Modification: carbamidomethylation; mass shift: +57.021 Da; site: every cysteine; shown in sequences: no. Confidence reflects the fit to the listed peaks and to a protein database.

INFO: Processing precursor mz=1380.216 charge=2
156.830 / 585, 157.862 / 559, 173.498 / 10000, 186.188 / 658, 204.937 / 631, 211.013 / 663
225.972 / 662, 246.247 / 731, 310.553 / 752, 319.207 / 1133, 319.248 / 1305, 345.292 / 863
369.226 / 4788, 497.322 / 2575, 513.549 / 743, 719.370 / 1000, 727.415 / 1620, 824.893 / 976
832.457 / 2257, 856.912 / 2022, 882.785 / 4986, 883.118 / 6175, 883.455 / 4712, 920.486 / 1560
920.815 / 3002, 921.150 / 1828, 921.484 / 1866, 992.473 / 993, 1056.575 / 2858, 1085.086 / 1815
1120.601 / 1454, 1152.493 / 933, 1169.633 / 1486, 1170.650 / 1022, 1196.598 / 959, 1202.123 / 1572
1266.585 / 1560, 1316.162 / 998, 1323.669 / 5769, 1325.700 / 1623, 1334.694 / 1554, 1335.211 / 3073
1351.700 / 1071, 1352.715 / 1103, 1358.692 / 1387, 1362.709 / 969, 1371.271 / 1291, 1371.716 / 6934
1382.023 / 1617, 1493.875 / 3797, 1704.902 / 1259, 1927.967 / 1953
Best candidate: LGGEYAKLCCNPVKLSEITEKPPR
Conf.: 99%
Other candidates: none close
Calculated monoisotopic mass: 2758.4146 Da
Share of listed intensity explained: 39%
Cleavages seen: 13 of 23
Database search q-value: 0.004
Protein match: NAD-dependent protein deacetylase sirtuin-1 (SIRT1, Q96EB6)
Protein positions: 493-516
Protein's organism: Homo sapiens
Peak assignments:
156.830 / 585 = unknown, 157.862 / 559 = unknown, 173.498 / 10000 = unknown, 186.188 / 658 = unknown, 204.937 / 631 = unknown, 211.013 / 663 = unknown
225.972 / 662 = unknown, 246.247 / 731 = unknown, 310.553 / 752 = unknown, 319.207 / 1133 = unknown, 319.248 / 1305 = unknown, 345.292 / 863 = unknown
369.226 / 4788 = y3, 497.322 / 2575 = y4, 513.549 / 743 = unknown, 719.370 / 1000 = b7, 727.415 / 1620 = y6, 824.893 / 976 = unknown
832.457 / 2257 = b8, 856.912 / 2022 = unknown, 882.785 / 4986 = unknown, 883.118 / 6175 = unknown, 883.455 / 4712 = unknown, 920.486 / 1560 = unknown
920.815 / 3002 = unknown, 921.150 / 1828 = unknown, 921.484 / 1866 = unknown, 992.473 / 993 = b9, 1056.575 / 2858 = y9, 1085.086 / 1815 = y18^2
1120.601 / 1454 = y19^2, 1152.493 / 933 = unknown, 1169.633 / 1486 = y10, 1170.650 / 1022 = unknown, 1196.598 / 959 = unknown, 1202.123 / 1572 = y20^2
1266.585 / 1560 = b11, 1316.162 / 998 = unknown, 1323.669 / 5769 = y23^2, 1325.700 / 1623 = unknown, 1334.694 / 1554 = unknown, 1335.211 / 3073 = unknown
1351.700 / 1071 = unknown, 1352.715 / 1103 = unknown, 1358.692 / 1387 = unknown, 1362.709 / 969 = unknown, 1371.271 / 1291 = unknown, 1371.716 / 6934 = p-NH3^2
1382.023 / 1617 = unknown, 1493.875 / 3797 = y13, 1704.902 / 1259 = unknown, 1927.967 / 1953 = y16

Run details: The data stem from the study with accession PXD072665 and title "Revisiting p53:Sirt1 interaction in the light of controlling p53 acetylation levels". Sample species: Homo sapiens. Recorded for this sample: material: recombinant acetylated p53 with Sirt1; genotype: p53 wild type (tetrameric), acetylated by p300; treatment: Sirt1 deacetylation with NAD+; time: 0 min after Sirt1 addition; extract: ArgC digest. Fragmentation | HCD.